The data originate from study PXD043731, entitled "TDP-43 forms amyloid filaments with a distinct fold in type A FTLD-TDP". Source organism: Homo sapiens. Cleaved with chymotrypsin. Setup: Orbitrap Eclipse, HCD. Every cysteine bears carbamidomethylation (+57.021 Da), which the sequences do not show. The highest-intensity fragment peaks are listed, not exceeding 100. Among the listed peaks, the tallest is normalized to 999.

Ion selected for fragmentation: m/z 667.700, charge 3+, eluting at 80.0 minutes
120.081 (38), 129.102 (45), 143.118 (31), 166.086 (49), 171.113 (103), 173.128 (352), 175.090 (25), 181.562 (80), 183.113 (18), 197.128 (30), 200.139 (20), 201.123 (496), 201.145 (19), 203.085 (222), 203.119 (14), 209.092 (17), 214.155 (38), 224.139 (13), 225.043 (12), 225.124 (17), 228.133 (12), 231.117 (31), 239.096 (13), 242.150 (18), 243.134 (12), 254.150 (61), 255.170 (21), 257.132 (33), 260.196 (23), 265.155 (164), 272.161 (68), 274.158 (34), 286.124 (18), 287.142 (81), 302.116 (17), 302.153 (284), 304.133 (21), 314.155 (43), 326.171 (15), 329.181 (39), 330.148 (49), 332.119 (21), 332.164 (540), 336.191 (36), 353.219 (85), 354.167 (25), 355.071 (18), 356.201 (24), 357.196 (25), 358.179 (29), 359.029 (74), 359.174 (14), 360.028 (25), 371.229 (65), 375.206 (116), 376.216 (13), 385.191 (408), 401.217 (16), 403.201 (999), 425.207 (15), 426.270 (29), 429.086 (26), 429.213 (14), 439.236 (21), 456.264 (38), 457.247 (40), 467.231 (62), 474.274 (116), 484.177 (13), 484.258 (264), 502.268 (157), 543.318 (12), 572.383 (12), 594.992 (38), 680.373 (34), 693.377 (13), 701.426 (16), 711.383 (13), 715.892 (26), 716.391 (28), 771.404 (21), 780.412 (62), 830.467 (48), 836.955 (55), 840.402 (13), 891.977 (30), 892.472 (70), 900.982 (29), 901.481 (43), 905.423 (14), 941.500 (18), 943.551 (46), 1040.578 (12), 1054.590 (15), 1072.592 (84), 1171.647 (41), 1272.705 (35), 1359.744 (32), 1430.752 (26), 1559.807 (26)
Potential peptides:
  TVQIEASTVEIEERGVKL: 99%
Mods: none
Theoretical neutral mass: 2000.0790 Da
Intensity explained: 24%
From protein: Septin-2 (SEPTIN2, Q15019)
Protein positions: 78-95
Measured neutral mass: 2000.078 Da
Annotated peaks:
- b2, 201.123
- a2, 173.128
- y9, 1072.592
- y16-NH3²⁺, 892.472
- y14²⁺, 780.412
- y15²⁺, 836.955
- y7, 830.467
- y8, 943.551
- y16²⁺ 13C, 901.481
- b3, 329.181
- y11, 1272.705
- y12²⁺, 680.373
- y12, 1359.744
- y16-H2O²⁺, 891.977
- y16²⁺, 900.982
- y13²⁺ 13C, 716.391
- y14, 1559.807
- y13²⁺, 715.892
- y2, 260.196
- y14-H2O²⁺, 771.404
- b2-H2O, 183.113
- y6, 701.426
- y9-H2O, 1054.590
- y5, 572.383